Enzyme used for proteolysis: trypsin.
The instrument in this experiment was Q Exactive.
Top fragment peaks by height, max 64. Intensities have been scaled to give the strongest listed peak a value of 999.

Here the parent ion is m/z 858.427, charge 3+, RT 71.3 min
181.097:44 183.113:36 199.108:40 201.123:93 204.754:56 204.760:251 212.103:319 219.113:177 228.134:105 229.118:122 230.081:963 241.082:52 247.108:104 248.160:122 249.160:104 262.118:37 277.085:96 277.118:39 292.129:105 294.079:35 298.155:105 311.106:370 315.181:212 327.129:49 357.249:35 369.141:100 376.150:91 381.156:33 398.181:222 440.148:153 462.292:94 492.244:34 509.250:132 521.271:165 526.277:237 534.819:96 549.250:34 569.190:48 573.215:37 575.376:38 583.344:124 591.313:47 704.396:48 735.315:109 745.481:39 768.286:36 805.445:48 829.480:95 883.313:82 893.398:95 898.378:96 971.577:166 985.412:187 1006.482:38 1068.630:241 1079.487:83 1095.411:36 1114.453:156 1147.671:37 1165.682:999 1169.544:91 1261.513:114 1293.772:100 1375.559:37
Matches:
* YM(ox)EEQADPNWKPPPEAVITLTK | 99%
Modified residues: oxidation on M2
Molecular formula: C116H177N27O37S
Backbone bonds with an ion: 13 of 21
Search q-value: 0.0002
Precursor neutral mass: 2572.259 Da
Peak labels: 1165.68 y11 | 311.11 b2 | 1068.63 y10 | 526.28 int PNWK | 398.18 int PNW | 971.58 y9 | 440.15 b3 | 583.34 y11^2 | 248.16 y2 | 247.11 b2-CH4SO | 1293.77 y12 | 534.82 y10^2 | 462.29 y4 | 376.15 b3-CH4SO | 883.31 b7 | 327.13 int DPN | 569.19 b4 | 591.31 int PPPEAV | 745.48 y7 | 575.38 y5 | 1147.67 y11-H2O | 768.29 b6 | 492.24 int PPPEA
Another precursor seems to contribute: GVDFEYIEQDPYNK (2+), giving 521.27 y4 | 893.40 y7 | 1006.48 y8 | 1169.54 y9